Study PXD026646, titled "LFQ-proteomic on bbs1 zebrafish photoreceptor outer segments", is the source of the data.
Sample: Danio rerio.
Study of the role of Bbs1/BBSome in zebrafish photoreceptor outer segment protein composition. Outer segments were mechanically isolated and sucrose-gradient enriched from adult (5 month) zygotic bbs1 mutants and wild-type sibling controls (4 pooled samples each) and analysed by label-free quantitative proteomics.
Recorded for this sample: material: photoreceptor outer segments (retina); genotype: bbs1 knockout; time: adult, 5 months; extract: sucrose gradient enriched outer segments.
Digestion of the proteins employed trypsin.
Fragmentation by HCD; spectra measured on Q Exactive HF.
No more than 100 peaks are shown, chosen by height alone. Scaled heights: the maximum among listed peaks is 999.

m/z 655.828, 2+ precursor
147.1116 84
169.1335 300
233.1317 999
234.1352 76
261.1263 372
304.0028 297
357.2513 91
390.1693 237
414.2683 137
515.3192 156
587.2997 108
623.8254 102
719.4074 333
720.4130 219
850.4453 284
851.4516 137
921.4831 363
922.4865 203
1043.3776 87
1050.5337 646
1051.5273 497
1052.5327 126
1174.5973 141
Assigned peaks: y1 = 147.1116, y3 = 357.2513, y4 = 414.2683, y5 = 515.3192, y7 = 719.4074, y8 = 850.4453, y9 = 921.4831, y10 = 1050.5337, b2 = 261.1263, b3 = 390.1693, a2 = 233.1317, parent-CH4SO++ = 623.8254, a2 iso1 = 234.1352, y7 iso1 = 720.4130, y8 iso1 = 851.4516, y9 iso1 = 922.4865
Candidate: M(ox)IEAMGFTGPLK 0.99
Molecular formula: C58H95N13O17S2
Calculated monoisotopic mass: 1309.6410 Da
Matched intensity: 74%
Source protein: Ubiquinol-cytochrome-c reductase complex assembly factor 1 (uqcc1, Q08CE4)
Taxon: Danio rerio